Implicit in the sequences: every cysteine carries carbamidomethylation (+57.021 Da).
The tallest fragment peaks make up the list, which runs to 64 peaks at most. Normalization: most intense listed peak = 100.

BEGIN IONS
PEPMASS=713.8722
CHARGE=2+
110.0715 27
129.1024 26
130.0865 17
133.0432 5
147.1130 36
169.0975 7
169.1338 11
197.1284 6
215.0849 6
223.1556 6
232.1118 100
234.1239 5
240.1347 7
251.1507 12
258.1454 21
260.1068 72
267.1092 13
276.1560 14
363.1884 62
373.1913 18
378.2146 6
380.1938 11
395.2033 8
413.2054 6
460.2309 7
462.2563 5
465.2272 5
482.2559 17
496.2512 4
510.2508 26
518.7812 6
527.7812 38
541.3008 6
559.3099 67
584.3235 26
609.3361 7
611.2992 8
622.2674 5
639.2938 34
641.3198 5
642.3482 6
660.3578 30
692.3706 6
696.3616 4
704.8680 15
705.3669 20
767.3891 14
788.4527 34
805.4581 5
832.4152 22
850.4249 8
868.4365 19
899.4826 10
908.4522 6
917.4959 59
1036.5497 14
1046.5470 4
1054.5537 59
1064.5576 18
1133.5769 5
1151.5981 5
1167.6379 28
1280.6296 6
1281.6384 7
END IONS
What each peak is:
147.1130: y1 +K
276.1560: y2 +E
363.1884: y3 +S
462.2563: y4 +V
559.3099: y5 +P
660.3578: y6 +T
788.4527: y7 +K
917.4959: y8 +E
1054.5537: y9 +H
527.7812: y9 2+
1167.6379: y10 +L
584.3235: y10 2+
260.1068: b2 +CV
373.1913: b3 +L
510.2508: b4 +H
639.2938: b5 +E
767.3891: b6 +K
868.4365: b7 +T
1064.5576: b9 +PV
1151.5981: b10 +S
1280.6296: b11 +E
129.1024: y1-H2O
130.0865: y1-NH3
258.1454: y2-H2O
541.3008: y5-H2O
642.3482: y6-H2O
899.4826: y8-H2O
1036.5497: y9-H2O
518.7812: y9-H2O 2+
850.4249: b7-H2O
1046.5470: b9-H2O
1133.5769: b10-H2O
133.0432: a1
232.1118: a2
482.2559: a4
611.2992: a5
704.8680: precursor-H2O 2+
705.3669: precursor-NH3 2+
169.1338: int. PV-CO
197.1284: int. PV
223.1556: int. LH-CO
251.1507: int. LH
267.1092: int. HE
380.1938: int. LHE
395.2033: int. HEK
413.2054: int. PVSE
496.2512: int. HEKT
110.0715: H immonium
1281.6384: b11 isotope
Proposed peptide: CVLHEKTPVSEK
Confidence: high, 99%
Other possibilities: nothing close
Modified residues: only the fixed ones
Monoisotopic mass: 1425.7286 Da
Error: +0.9 ppm
Cleavages seen: 10 of 11
Observed mass: 1425.730 Da
Order not fixed by the main ion series: C1-V2

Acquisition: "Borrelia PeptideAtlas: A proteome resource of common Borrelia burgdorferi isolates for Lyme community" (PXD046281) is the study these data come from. Sample from Borreliella burgdorferi. Cultured spirochetes; membrane proteins enriched by surface biotinylation, total proteome fractionated by high pH reversed-phase chromatography; tryptic digests analysed by LC-MS/MS (Q Exactive and other instruments).